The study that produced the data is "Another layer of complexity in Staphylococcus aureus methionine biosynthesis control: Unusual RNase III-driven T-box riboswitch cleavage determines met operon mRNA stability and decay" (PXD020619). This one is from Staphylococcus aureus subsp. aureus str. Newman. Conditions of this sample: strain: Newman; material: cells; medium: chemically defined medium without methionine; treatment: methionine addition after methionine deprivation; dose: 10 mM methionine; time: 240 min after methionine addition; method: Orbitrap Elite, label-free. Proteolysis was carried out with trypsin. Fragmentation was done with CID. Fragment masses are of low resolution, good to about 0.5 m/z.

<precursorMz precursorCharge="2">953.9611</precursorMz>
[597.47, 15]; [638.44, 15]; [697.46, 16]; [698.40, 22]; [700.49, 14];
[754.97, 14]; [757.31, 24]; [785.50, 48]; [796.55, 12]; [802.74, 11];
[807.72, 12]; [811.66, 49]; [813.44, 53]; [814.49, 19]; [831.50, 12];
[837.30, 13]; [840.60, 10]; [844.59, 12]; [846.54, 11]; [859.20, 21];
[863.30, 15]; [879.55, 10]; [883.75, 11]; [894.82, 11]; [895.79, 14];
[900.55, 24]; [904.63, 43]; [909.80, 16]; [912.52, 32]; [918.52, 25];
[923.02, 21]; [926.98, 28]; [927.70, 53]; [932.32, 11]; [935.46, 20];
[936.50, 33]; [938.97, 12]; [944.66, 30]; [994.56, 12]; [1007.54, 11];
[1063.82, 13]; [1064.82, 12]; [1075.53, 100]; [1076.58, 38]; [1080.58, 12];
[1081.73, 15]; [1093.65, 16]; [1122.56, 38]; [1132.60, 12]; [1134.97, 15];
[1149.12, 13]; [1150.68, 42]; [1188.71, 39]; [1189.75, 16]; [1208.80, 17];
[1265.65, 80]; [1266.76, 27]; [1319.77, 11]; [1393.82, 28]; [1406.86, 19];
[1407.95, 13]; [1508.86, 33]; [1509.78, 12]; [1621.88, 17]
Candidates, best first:
* VWLDKDSYDFSFSGLK, 99%
Mods: none | Elemental formula: C90H127N19O27 | Calculated mass: 1905.9149 Da | Mass error: -3.8 ppm | Explained intensity: 37% | Bond coverage: 10 of 15 | Source protein: tRNA N6-adenosine threonylcarbamoyltransferase (tsaD, A6QIP6) | Location: 202-217 | Species: Staphylococcus aureus | Order taken from the database: S11-K16
Peaks accounted for: 638.44 y(6), 697.46 y(12)(2+), 754.97 y(13)(2+), 785.50 y(7), 811.66 y(14)(2+), 844.59 b(7), 900.55 y(8), 904.63 y(15)(2+), 944.66 parent-H2O(2+), 1007.54 b(8), 1122.56 b(9), 1132.60 y(10)-H2O, 1150.68 y(10), 1265.65 y(11), 1266.76 y(11)+i, 1393.82 y(12), 1508.86 y(13), 1509.78 y(13)+i, 1621.88 y(14)